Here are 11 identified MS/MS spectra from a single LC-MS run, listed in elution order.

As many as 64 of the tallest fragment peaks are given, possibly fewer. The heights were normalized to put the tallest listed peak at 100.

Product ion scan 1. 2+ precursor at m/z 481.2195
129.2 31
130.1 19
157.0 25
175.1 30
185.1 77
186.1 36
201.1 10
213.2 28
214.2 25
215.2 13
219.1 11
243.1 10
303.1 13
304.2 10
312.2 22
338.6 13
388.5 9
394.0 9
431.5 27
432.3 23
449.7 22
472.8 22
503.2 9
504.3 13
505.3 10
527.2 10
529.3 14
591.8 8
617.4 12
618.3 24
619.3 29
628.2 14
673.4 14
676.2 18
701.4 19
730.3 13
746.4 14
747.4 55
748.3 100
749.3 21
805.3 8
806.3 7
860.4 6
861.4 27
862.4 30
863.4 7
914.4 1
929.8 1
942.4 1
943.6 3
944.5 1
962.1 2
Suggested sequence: VGEFCHNR
Confidence: probable
Protein: Ubiquitin-like modifier-activating enzyme 1 (UBA1, P22314) | Position in protein: 175-182
What each peak is: a2 (129.2), b2 (157.0), y1 (175.1), y5²⁺ (338.6), y4 (529.3), b6 (673.4), y5 (676.2), y6 (805.3), y7 (862.4), y7 M+1 (863.4)

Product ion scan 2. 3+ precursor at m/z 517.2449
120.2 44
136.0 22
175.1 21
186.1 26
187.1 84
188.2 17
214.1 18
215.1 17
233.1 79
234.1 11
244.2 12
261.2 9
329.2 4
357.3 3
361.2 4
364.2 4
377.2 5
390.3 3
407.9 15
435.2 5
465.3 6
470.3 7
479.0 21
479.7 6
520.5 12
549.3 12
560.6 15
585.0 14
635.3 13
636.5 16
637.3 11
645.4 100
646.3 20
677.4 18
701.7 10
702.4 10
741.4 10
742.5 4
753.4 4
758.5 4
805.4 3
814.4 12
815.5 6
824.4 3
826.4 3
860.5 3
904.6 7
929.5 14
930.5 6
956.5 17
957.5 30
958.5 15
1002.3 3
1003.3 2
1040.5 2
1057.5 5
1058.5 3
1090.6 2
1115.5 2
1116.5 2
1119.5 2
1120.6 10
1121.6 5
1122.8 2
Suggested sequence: FICEQDHQNFLR
Confidence: probable
Protein: Heat shock protein 105 kDa (HSPH1, Q92598) | Position in protein: 656-667
What each peak is: imm(F) (120.2), y1 (175.1), a2 (233.1), b2 (261.2), b3 (364.2), y6²⁺ (407.9), y3 (435.2), y7²⁺ (465.3), y4 (549.3), y9-H2O²⁺ (585.0), y10²⁺ (645.4), y5 (677.4), y11²⁺ (701.7), y6 (814.4), y6 M+1 (815.5), y7 (929.5), y7 M+1 (930.5), y8 (1057.5), y8 M+1 (1058.5), b9 (1115.5)

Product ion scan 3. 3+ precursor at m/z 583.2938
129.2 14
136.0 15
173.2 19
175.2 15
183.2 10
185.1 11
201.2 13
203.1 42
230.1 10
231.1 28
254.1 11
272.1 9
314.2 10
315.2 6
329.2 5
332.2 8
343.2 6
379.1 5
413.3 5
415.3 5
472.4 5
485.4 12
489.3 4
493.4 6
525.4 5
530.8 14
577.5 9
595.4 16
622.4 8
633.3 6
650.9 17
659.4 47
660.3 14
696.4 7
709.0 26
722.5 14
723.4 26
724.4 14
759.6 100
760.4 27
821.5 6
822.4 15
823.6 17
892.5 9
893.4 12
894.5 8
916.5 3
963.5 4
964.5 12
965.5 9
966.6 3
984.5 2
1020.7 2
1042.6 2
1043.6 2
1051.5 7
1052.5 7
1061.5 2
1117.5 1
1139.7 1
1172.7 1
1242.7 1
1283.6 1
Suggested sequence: TETVQEACERELALR
Confidence: probable
Protein: DNA fragmentation factor subunit alpha (DFFA, O00273) | Position in protein: 282-296
What each peak is: y1 (175.2), a2 (203.1), b2 (231.1), b3-H2O (314.2), b3 (332.2), y6²⁺ (379.1), b4-H2O (413.3), y4 (472.4), y9²⁺ (530.8), parent-H2O³⁺ (577.5), y10²⁺ (595.4), y11²⁺ (659.4), y12²⁺ (709.0), y13²⁺ (759.6)

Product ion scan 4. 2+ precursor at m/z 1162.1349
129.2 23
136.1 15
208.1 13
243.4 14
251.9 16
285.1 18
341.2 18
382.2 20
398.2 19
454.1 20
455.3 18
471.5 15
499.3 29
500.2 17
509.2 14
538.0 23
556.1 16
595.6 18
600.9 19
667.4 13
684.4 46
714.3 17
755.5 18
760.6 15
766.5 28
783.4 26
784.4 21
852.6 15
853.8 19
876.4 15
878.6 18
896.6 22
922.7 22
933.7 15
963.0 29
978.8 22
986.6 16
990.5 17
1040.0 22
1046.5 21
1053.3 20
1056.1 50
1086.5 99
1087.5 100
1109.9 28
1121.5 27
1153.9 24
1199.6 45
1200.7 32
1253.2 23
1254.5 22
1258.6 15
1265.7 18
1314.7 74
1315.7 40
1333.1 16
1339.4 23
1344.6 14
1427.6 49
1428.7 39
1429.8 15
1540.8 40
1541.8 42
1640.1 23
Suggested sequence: LVGQGASAVLLDLPNSGGEAQAKK
Confidence: probable
Chemical formula: C100H171N29O34 | Calculated monoisotopic mass: 2322.2543 Da | Error: +0.4 ppm | Matched intensity: 44% | Protein: 3-hydroxyacyl-CoA dehydrogenase type-2 (HSD17B10, Q99714) | Position in protein: 30-53
What each peak is: b4 (398.2), b6-NH3 (509.2), b8-NH3 (667.4), b8 (684.4), y7-NH3 or y14²⁺ (714.3), a9 (755.5), b9-NH3 (766.5), b9 (783.4), b10-H2O (878.6), b10 (896.6), y22²⁺ (1056.1), y11 (1086.5), y12 (1199.6), y12 M+1 (1200.7), y13 (1314.7), y13 M+1 (1315.7), y14 (1427.6), y14 M+1 (1428.7), y15 (1540.8), y15 M+1 (1541.8)

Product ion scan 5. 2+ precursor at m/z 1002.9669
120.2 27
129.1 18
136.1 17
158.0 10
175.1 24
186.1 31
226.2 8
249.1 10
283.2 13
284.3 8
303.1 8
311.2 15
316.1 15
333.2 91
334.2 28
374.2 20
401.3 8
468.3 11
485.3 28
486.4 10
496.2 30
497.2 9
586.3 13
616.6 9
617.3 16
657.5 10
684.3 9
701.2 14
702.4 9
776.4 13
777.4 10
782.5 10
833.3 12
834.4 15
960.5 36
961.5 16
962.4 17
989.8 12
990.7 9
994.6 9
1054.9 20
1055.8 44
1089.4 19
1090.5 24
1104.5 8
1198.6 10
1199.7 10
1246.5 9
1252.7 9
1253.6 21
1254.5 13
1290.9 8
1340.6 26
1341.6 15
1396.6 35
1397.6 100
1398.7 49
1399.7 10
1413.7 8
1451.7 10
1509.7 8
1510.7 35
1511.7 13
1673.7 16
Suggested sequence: NAFYIGSYQQCINEAQR
Confidence: probable
Protein: Coatomer subunit epsilon (COPE, O14579) | Position in protein: 24-40
What each peak is: imm(F) (120.2), imm(Y) (136.1), a2 or y1-NH3 (158.0), y1 (175.1), b2 (186.1), y2 (303.1), b3-NH3 (316.1), b3 (333.2), y3 (374.2), a4 (468.3), y4-H2O (485.3), y4-H2O M+1 (486.4), b4 (496.2), b4 M+1 (497.2), y5 (617.3), y7 (833.3), y9 (1089.4), y10 (1252.7), y12 (1396.6), y13 (1509.7)

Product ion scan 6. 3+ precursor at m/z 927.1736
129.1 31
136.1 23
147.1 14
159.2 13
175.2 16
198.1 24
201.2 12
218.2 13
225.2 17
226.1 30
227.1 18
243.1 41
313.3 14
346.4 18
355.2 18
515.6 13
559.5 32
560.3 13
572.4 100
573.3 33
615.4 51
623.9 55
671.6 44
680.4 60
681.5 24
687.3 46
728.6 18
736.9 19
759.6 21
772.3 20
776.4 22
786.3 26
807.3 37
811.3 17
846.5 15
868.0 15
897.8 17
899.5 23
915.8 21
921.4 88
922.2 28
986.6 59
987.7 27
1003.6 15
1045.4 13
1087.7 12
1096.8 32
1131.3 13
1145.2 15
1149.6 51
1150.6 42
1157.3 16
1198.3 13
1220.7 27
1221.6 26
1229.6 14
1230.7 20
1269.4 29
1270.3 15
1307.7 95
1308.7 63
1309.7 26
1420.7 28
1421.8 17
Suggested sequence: QNPKDIHTLAQLISAYSLVDPEKAK
Confidence: secure
Chemical formula: C124H203N33O39 | Calculated monoisotopic mass: 2778.4916 Da | Error: +2.7 ppm | Matched intensity: 59% | Protein: Signal recognition particle subunit SRP72 (SRP72, O76094) | Position in protein: 476-500
What each peak is: y1-H2O (129.1), imm(Y) (136.1), y1 (147.1), y2-NH3 (201.2), y2 (218.2), b2-H2O (225.2), b2 (243.1), y5 (572.4), y5 M+1 (573.3), b11²⁺ (623.9), b12²⁺ (680.4), y6 (687.3), b13²⁺ or b20³⁺ (736.9), y7 (786.3), y23³⁺ (846.5), b16²⁺ (897.8), y8 (899.5), parent-H2O³⁺ (921.4), y9 (986.6), y9 M+1 (987.7), y10 (1149.6), y10 M+1 (1150.6), y11 or y22²⁺ (1220.7), b11-NH3 (1229.6), y23²⁺ (1269.4), y12 (1307.7), y12 M+1 (1308.7), y13 (1420.7), y13 M+1 (1421.8)

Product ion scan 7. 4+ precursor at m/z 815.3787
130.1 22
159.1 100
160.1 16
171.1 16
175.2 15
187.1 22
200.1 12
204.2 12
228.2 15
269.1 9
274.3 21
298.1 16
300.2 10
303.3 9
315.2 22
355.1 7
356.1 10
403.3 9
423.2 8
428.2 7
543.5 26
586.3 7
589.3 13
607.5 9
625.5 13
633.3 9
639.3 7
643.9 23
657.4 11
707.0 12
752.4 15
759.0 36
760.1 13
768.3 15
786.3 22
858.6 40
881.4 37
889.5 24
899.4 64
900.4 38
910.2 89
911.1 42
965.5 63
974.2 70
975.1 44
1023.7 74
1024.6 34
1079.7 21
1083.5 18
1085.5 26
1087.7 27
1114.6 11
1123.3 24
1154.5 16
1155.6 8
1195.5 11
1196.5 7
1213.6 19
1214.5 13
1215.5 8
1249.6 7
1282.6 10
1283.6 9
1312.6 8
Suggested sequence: GPGGPGSFELWQVQCAQSFQAGHHYWEVR
Confidence: probable
Protein: E3 ubiquitin-protein ligase TRIM65 (TRIM65, Q6PJ69) | Position in protein: 361-389
What each peak is: imm(W) (159.1), y1 (175.2), b4 (269.1), y2 (274.3), y3 (403.3), b6 (423.2), y4 (589.3), b8-H2O (639.3), b8 (657.4), y5 (752.4), y12²⁺ (759.0), b9-H2O (768.3), b9 (786.3), y14²⁺ (858.6), b10-H2O (881.4), y6 (889.5), b10 (899.4), b10 M+1 (900.4), y15²⁺ (910.2), y16²⁺ (974.2), y17²⁺ (1023.7), b21-H2O²⁺ (1079.7), y8 (1083.5), b11 (1085.5), y18²⁺ (1087.7), y9 (1154.5), y9 M+1 (1155.6), b12-H2O (1195.5), b12 (1213.6), b12 M+1 (1214.5), y10 (1282.6), y10 M+1 (1283.6), b13 (1312.6)

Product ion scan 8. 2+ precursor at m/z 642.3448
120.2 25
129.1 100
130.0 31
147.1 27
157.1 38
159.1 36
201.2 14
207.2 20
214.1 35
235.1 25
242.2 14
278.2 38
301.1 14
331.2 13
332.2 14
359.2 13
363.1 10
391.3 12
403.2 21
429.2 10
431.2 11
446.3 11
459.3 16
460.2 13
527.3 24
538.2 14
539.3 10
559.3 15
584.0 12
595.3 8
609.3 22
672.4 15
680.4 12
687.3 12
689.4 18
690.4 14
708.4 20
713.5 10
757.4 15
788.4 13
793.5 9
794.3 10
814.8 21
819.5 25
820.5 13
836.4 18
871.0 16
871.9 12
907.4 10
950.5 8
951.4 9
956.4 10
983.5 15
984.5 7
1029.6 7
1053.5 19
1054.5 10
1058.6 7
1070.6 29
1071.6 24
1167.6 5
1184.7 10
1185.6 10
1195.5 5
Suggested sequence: VNSFQVAFLKM
Confidence: secure
Chemical formula: C60H94N14O15S | Calculated monoisotopic mass: 1282.6744 Da | Error: +0.5 ppm | Matched intensity: 31% | Protein: E3 ubiquitin-protein ligase E3D (UBE3D, Q7Z6J8) | Position in protein: 379-389
What each peak is: imm(F) (120.2), b2 (214.1), y2 (278.2), b3 (301.1), y3 (391.3), b4-NH3 (431.2), y4 (538.2), y5 (609.3), y6 (708.4), y7-NH3 (819.5), y7-NH3 M+1 (820.5), y7 (836.4), y8 (983.5), y8 M+1 (984.5), y9 (1070.6), y9 M+1 (1071.6), y10-NH3 (1167.6), y10 (1184.7)

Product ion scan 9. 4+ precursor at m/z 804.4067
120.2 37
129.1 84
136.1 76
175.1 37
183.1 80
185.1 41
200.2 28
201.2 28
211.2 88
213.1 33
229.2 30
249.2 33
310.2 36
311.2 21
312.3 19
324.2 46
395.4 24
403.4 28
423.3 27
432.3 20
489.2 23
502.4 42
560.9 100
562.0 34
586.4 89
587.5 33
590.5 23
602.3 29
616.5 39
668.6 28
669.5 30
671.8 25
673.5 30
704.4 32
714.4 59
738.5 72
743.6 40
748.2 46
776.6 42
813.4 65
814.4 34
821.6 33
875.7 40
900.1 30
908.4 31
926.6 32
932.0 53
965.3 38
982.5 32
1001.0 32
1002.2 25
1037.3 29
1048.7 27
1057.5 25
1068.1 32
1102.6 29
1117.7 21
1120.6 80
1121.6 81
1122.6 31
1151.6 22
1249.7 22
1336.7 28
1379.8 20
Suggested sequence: LPLVVEDFVKDSGACFSASEPDAVHVVLDR
Confidence: probable
Protein: Glutamine amidotransferase-like class 1 domain-containing protein 1 (GATD1, Q8NB37) | Position in protein: 165-194
What each peak is: imm(F) (120.2), y1 (175.1), a2 (183.1), b2 (211.2), b3 (324.2), a4 (395.4), y3 (403.4), b4 (423.3), y4 (502.4), y10²⁺ (560.9), b12²⁺ (671.8), y13²⁺ (704.4), y6 (738.5), y15²⁺ (821.6), y17²⁺ or y8 (908.4), y10 (1120.6), y22²⁺ (1151.6), y11 (1249.7), y12 (1336.7)

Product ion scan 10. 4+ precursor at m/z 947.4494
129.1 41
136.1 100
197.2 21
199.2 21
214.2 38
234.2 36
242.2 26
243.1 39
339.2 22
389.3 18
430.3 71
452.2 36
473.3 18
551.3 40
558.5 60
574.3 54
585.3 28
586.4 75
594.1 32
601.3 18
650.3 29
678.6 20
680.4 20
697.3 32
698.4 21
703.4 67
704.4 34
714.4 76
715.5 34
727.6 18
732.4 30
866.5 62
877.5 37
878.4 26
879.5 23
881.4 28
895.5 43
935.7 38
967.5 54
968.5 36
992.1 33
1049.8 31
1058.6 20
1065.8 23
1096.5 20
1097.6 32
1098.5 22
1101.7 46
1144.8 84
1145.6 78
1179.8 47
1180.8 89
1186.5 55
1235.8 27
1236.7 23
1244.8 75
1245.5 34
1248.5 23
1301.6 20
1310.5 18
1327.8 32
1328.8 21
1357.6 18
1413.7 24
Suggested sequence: QIFETIYYGALEASCDLAKEQGPYETYEGSPVSK
Confidence: probable
Protein: Ribonucleoside-diphosphate reductase large subunit (RRM1, P23921) | Position in protein: 530-563
What each peak is: y1-H2O (129.1), imm(Y) (136.1), a2 (214.2), y2 (234.2), b2 (242.2), b3 (389.3), y4 (430.3), y6 (574.3), b5-H2O (601.3), b11²⁺ (650.3), y7 (703.4), y7 M+1 (704.4), b6-H2O (714.4), b6-H2O M+1 (715.5), b6 (732.4), y8 (866.5), b7-H2O (877.5), b7 (895.5), y17²⁺ (935.7), y9 (967.5), y9 M+1 (968.5), y18²⁺ (992.1), y19²⁺ (1049.8), b8 (1058.6), y10 (1096.5), b9-H2O (1097.6), y21²⁺ (1144.8), b10 (1186.5), y23-H2O²⁺ (1235.8), y23²⁺ (1244.8), y24²⁺ (1301.6), y13 (1413.7)

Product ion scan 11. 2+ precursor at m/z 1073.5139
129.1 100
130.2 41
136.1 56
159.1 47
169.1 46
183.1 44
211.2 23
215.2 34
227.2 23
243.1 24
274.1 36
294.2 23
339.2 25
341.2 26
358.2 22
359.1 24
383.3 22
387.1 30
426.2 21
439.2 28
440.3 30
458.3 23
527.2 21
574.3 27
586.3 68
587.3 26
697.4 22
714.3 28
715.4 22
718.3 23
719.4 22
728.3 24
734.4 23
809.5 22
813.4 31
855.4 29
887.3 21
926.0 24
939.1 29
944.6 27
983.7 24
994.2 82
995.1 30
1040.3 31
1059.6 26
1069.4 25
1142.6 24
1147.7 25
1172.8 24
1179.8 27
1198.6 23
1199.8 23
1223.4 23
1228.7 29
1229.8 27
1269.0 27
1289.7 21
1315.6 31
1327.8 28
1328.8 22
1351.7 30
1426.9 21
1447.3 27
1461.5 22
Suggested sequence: GCLLIAEMSSTGSLATGDYTR
Confidence: probable
Protein: Uridine 5'-monophosphate synthase (UMPS, P11172) | Position in protein: 364-384
What each peak is: imm(Y) (136.1), b3 (274.1), b4 (387.1), y3 (439.2), b8-H2O (813.4), y10 (1040.3), y12 (1228.7), y12 M+1 (1229.8), y13 (1315.6)

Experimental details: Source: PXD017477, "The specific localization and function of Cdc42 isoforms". Sample species: Homo sapiens. The study asks whether the two splice isoforms of CDC42, the ubiquitous (CDC42u) and the brain isoform (CDC42b), bind different partners. GFP-tagged constitutively active forms of each isoform, and a GFP-only control, were expressed in HEK cells and pulled down with GFP-Trap beads. Co-precipitated proteins were identified by LC-MS/MS with 4 replicates per condition. Recorded for this sample: strain: HEK; material: cell lysate; extract: GFP-Trap immunoprecipitation, on-bead trypsin/LysC digest; time: 2 days after transfection. Proteins were digested with trypsin. MS/MS on Orbitrap Fusion, fragmentation by HCD. Fragment tolerance: 0.5 m/z.